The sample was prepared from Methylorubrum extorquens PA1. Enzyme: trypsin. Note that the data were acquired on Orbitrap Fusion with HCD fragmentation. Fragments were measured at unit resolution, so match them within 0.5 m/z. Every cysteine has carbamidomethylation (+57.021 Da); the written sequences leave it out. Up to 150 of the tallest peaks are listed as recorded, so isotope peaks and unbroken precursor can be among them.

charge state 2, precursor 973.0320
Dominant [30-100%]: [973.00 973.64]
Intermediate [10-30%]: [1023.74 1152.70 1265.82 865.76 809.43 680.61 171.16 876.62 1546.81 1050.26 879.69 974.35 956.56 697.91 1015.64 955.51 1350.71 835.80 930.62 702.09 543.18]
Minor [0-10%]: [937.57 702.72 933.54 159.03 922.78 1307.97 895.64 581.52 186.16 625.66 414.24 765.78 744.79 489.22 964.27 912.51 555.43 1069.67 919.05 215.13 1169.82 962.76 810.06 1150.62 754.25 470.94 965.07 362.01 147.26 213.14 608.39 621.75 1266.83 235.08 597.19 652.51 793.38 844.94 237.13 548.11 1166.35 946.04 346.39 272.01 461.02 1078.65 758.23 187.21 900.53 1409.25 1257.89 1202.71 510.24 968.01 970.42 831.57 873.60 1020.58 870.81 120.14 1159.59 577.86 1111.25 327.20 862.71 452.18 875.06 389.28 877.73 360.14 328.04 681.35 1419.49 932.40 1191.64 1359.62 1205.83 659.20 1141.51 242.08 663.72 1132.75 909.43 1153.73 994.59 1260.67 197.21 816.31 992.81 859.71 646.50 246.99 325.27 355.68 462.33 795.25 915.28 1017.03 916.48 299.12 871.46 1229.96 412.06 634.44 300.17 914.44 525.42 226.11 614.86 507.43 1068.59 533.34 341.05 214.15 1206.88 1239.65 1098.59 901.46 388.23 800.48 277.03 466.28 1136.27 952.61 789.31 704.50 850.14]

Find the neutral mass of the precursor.
1944.049 Da. Working: subtract the proton mass 1.00728 from the m/z, then multiply by 2.

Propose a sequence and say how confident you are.
TLIAGSHLEFPALGYVTR (99%)

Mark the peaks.
y9 (1023.74), y10 (1152.70), y11 (1265.82), b7 (680.61), y8 (876.62), y14 (1546.81), b13 (1350.71), y12^2 (702.09), y17^2 or b9 (922.78), precursor-18^2 (964.27), b10 (1069.67), b2 (215.13), y11+i (1266.83), b8 (793.38), F immonium (120.14), y8+i (877.73), y10+i (1153.73), b2-18 (197.21), b6-18 (525.42)

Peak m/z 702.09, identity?
Ion y12^2 is the peak at m/z 702.09: the last 12 residues (HLEFPALGYVTR), charge 2+.

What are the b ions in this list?
b2, b7, b8, b10 and b13.